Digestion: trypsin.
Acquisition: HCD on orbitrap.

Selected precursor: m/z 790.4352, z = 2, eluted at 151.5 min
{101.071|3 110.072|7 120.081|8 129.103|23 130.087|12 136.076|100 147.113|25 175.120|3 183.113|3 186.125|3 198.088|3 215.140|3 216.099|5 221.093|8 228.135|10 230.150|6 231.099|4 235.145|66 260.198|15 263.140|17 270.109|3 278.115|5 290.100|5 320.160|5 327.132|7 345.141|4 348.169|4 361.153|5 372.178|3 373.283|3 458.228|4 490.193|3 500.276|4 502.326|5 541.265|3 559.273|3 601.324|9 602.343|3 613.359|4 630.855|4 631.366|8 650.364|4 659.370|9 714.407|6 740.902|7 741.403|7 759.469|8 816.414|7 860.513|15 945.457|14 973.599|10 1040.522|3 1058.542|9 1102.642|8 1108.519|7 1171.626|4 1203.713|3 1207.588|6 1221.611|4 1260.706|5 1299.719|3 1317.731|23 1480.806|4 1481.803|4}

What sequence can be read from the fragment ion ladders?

Converting the precursor at m/z 790.4352 (2+) to neutral mass gives 1578.856 Da.

y ions read from the C-terminal end; the starting point is water plus a proton (19.018):
y1 147.113: +128.095 = K
y2 260.198: +113.085 = L/I
y3 373.283: +113.085 = L/I
y4 502.326: +129.043 = E
y5 631.366: +129.040 = E
y6 759.469: +128.103 = K
y7 860.513: +101.044 = T
y8 973.599: +113.086 = L/I
y9 1102.642: +129.043 = E
y11 1260.706: +158.064 = perhaps A + S, or G + T (order unknown)
y12 1317.731: +57.025 = G
y13 1480.806: +163.075 = Y
MH+ - last y ion: 99.06 = V

b series from the N-terminal end, starting value H+ (1.007):
b2 263.140: +262.133 = perhaps V + Y (order unknown)
b3 320.160: +57.020 = G
b? 1207.588: +887.428 = a gap of unknown composition
Whole peptide (MH+, less water) minus the last b ion: 354.26 = a gap of unknown composition

What the steps support is VYG[gap 158.064]ELTKEELLK; they leave the rest open. L is written for L/I.

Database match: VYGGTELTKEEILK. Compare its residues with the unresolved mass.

GT accounts for the 158.064 gap (calc. 158.069).
Calculated mass 1578.850 Da; observed 1578.856 Da.

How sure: 99%
Assigned peaks: 147.113 = y1+ +K; 260.198 = y2+ +L; 373.283 = y3+ +I; 502.326 = y4+ +E; 631.366 = y5+ +E; 759.469 = y6+ +K; 860.513 = y7+ +T; 973.599 = y8+ +L; 1102.642 = y9+ +E; 602.343 = y10++ +T; 1260.706 = y11+ +G; 630.855 = y11++; 1317.731 = y12+ +G; 659.370 = y12++; 1480.806 = y13+ +Y; 740.902 = y13++; 263.140 = b2+ +VY; 320.160 = b3+ +G; 1207.588 = b11+; 129.103 = y1-H2O+; 130.087 = y1-NH3+; 613.359 = y5-H2O+; 1299.719 = y12-H2O+; 650.364 = y12-H2O++; 235.145 = a2+; 198.088 = internal GGT-H2O; 215.140 = internal LT; 216.099 = internal GGT; 221.093 = internal YG; 230.150 = internal TK; 231.099 = internal TE; 278.115 = internal YGG; 345.141 = internal GGTE; 372.178 = internal EEI; 500.276 = internal KEEI; 136.076 = Y immonium; 741.403 = y13++ isotope; 1481.803 = y13+ isotope